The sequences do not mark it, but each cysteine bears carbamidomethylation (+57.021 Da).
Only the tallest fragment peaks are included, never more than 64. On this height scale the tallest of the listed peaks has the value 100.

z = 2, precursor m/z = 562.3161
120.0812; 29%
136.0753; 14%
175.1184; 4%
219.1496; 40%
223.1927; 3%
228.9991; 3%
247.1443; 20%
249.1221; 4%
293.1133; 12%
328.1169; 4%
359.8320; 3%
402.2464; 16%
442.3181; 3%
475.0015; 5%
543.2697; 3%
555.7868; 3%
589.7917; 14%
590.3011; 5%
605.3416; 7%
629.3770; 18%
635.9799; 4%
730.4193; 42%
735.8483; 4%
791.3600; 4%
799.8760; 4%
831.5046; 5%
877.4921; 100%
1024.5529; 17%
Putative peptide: VFFTNIINR
Reliability: high, 99%
Mods: none; Mass error: -0.8 ppm; Intensity explained: 74%; Organism: Trichoplusia ni; Order not shown by the fragments: N5-I6, I7-N8
Marked peaks: {"877.4921": "y7", "730.4193": "y6", "219.1496": "a2", "120.0812": "immonium F", "247.1443": "b2", "629.3770": "y5", "1024.5529": "y8", "402.2464": "y3", "175.1184": "y1", "249.1221": "internal FT"}

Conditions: Organisms in this study: Spodoptera frugiperda and Trichoplusia ni. The sample: strain: High Five; material: cells; extract: tryptic peptides, high pH reversed-phase prefractionated; method: MaxQuant Andromeda peak list, HCD FTMS. Proteolytic enzyme: trypsin. Where isotope peaks gave a fragment's charge, it was converted to its singly charged m/z.